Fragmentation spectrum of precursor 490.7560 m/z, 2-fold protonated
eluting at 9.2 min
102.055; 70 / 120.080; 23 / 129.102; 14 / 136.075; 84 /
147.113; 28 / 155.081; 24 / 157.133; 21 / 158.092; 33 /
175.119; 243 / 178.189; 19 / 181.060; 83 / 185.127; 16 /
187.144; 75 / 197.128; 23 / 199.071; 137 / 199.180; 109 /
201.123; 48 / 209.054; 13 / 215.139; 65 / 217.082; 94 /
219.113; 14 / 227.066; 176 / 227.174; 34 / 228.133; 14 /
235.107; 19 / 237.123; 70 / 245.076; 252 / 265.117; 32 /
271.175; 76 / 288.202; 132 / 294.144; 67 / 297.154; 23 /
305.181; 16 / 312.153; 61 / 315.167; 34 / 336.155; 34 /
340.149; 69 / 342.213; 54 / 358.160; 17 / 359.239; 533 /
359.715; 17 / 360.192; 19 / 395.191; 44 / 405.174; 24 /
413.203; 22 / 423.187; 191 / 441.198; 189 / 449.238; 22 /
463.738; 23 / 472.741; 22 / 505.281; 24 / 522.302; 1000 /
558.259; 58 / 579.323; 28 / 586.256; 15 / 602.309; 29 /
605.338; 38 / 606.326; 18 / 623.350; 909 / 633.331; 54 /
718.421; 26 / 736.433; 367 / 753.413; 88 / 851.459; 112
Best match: EDLTYALR [confident, 99%]
PTMs: none | Chemical formula: C43H69N11O15 | Error: -0.0 ppm | Matched intensity: 78%
Explained peaks: a1 at 102.06 | imm Y at 136.08 | int AL-CO at 157.13 | y1-NH3 at 158.09 | y1 at 175.12 | int AL at 185.13 | int LT-CO at 187.14 | int LT-H2O at 197.13 | int LT at 215.14 | a2 at 217.08 | b2-H2O at 227.07 | int YA at 235.11 | int TY-CO at 237.12 | b2 at 245.08 | int TY at 265.12 | y2-NH3 at 271.18 | y2 at 288.20 | int TYA at 336.16 | b3-H2O at 340.15 | y3-NH3 at 342.21 | b3 at 358.16 | y3 at 359.24 | y6-H2O++ at 359.72 | b4-H2O at 441.20 | int LTYA at 449.24 | y4 at 522.30 | y5-H2O at 605.34 | y5-NH3 at 606.33 | y5 at 623.35 | y6-H2O at 718.42 | y6 at 736.43 | y7 at 851.46

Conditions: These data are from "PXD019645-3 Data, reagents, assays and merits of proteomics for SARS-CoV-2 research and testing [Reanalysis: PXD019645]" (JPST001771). Digestion: trypsin. Instrument for these spectra: Orbitrap Fusion Lumos.